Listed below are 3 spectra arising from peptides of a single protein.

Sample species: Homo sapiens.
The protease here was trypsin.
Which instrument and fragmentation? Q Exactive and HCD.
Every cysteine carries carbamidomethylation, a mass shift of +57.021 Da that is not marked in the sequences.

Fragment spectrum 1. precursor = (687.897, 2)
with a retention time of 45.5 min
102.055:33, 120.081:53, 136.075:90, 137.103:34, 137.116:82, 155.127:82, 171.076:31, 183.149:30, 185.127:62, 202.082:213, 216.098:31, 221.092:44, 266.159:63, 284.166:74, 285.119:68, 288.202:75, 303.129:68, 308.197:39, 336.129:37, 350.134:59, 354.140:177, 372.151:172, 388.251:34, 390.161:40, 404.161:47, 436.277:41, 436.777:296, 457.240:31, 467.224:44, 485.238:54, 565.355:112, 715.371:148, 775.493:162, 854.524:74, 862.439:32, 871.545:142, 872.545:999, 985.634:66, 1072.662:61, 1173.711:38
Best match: SNTSLPPLPFK(+8)R(+10)
ID confidence: near certain
Next best: none found
Peak labels:
120.081  imm F
185.127  y(1)+
202.082  b(2)+
216.098  internal NT
285.119  b(3)-H2O+
303.129  b(3)+
308.197  internal LPP
372.151  b(4)-H2O+
388.251  y(6)++
390.161  b(4)+
436.777  y(7)++
485.238  b(5)-H2O+
565.355  y(4)+
775.493  y(6)+
872.545  y(7)+
985.634  y(8)+
1072.662  y(9)+
1173.711  y(10)+

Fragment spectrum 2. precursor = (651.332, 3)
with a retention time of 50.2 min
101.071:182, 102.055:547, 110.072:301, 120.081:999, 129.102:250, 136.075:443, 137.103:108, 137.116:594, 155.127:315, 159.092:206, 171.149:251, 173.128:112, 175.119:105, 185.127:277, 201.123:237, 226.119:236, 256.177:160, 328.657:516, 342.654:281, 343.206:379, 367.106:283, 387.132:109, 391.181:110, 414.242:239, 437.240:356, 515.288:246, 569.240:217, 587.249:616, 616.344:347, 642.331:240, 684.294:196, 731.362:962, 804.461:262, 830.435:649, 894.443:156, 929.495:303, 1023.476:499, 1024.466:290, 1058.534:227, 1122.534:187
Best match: IPCESPPLEVVDTTASTK(+8)
ID confidence: near certain
Next best: none found
Peak labels:
102.055  imm E
137.116  y(1)-H2O+
155.127  y(1)+
256.177  y(2)+
343.206  y(3)+
387.132  internal PCE
414.242  y(4)+
437.240  internal PPLE
515.288  y(5)+
569.240  b(5)-H2O+
587.249  b(5)+
616.344  y(6)+
684.294  b(6)+
731.362  y(7)+
830.435  y(8)+
894.443  b(8)+
929.495  y(9)+
1023.476  b(9)+
1058.534  y(10)+
1122.534  b(10)+

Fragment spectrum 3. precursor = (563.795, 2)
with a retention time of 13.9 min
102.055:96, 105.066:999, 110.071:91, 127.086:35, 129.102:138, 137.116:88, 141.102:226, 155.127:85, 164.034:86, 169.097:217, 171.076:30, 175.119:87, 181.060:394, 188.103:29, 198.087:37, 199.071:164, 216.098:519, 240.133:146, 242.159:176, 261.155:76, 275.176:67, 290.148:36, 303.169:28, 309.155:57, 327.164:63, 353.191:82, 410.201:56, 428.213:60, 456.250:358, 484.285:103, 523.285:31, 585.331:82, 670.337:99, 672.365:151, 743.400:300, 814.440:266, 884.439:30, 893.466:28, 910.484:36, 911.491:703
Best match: SQPAASTLESK(+8)
ID confidence: near certain
Next best: none found
Peak labels:
102.055  imm E
137.116  y(1)-H2O+
141.102  internal PA-CO
155.127  y(1)+
169.097  internal PA
188.103  a(2)+
198.087  b(2)-H2O+
199.071  b(2)-NH3+
216.098  b(2)+
240.133  internal PAA
242.159  y(2)+
327.164  internal PAAS
353.191  y(3)-H2O+
428.213  internal PAAST
456.250  y(9)++
484.285  y(4)+
585.331  y(5)+
672.365  y(6)+
743.400  y(7)+
814.440  y(8)+
911.491  y(9)+

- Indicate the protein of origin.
  Proliferation marker protein Ki-67 (MKI67, P46013).